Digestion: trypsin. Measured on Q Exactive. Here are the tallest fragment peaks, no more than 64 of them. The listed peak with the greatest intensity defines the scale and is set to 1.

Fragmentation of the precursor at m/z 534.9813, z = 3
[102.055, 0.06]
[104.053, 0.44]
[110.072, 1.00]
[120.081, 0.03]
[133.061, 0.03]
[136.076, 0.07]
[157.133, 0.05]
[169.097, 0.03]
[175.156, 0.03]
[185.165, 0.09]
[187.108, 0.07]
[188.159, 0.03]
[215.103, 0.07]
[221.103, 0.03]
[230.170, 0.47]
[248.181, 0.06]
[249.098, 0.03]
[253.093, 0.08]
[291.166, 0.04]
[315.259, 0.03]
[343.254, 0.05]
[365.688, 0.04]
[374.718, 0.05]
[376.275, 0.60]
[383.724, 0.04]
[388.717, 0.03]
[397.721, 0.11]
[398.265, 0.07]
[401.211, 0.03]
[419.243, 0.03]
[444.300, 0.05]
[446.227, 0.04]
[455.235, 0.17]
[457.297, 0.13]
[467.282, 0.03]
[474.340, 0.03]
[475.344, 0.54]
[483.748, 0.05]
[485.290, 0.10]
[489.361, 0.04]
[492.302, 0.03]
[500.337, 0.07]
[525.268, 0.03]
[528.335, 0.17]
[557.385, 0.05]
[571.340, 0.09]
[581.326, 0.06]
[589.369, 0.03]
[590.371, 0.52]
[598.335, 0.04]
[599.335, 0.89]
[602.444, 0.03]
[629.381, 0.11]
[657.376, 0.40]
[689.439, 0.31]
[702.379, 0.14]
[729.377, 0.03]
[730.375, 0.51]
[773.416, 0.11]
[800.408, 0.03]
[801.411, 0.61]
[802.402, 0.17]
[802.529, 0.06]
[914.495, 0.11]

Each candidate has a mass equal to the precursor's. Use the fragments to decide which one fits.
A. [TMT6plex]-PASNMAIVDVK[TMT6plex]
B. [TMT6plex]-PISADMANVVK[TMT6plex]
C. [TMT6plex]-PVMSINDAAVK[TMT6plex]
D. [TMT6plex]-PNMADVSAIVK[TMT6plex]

Final answer: A, [TMT6plex]-PASNMAIVDVK[TMT6plex].

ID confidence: 0.99
Interpreted peaks:
imm(M): 104.053
int. VD-CO: 187.108
int. VD: 215.103
intact tag: 230.170
y1: 376.275
a3: 457.297
b3-H2O: 467.282
y2: 475.344
b3: 485.290
a4: 571.340
b4-H2O: 581.326
y3: 590.371
b4: 599.335
y4: 689.439
a5: 702.379
b5: 730.375
a6: 773.416
b6: 801.411
y5: 802.529
b7: 914.495